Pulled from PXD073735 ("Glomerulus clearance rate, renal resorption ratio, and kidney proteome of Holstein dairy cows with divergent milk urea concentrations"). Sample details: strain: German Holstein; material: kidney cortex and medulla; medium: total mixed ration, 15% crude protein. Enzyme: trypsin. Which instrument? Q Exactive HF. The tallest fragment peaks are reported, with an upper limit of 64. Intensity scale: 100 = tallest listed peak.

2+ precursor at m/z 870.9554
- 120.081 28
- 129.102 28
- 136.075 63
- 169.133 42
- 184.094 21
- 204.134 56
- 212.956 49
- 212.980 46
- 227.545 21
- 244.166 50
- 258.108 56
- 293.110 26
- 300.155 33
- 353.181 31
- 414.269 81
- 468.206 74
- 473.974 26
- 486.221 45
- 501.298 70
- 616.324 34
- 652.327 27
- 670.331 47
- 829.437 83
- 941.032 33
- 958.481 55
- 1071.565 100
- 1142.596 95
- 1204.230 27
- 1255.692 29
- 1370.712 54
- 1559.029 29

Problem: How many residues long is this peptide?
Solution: 18 residues.

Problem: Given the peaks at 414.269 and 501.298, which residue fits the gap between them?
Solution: Observed 87.029, residue mass 87.032, matched to serine (S).

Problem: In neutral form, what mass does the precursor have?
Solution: 1739.896 Da, the result of (m/z minus 1.00728) times 2.

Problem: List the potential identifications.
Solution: EGALDLALEGGVDSPIGK
Chance of being right: 99%

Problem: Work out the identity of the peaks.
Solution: 1071.565 [y11] | 1142.596 [y12] | 829.437 [y9] | 414.269 [y4] | 468.206 [b5-H2O] | 501.298 [y5] | 258.108 [b3] | 204.134 [y2] | 958.481 [y10] | 1370.712 [y14] | 670.331 [b7] | 486.221 [b5] | 616.324 [y6] | 300.155 [int(ALD)] | 353.181 [b4-H2O] | 1255.692 [y13] | 129.102 [y1-H2O] | 652.327 [b7-H2O]

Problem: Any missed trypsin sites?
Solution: Zero.

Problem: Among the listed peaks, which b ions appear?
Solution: b3, b5 and b7.

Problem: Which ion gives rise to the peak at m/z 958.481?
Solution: m/z 958.481 = y10; the last 10 residues (EGGVDSPIGK), charge 1+.

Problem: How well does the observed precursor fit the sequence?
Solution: The calculated value is m/z 870.9543, and the resulting error is +1.2 ppm.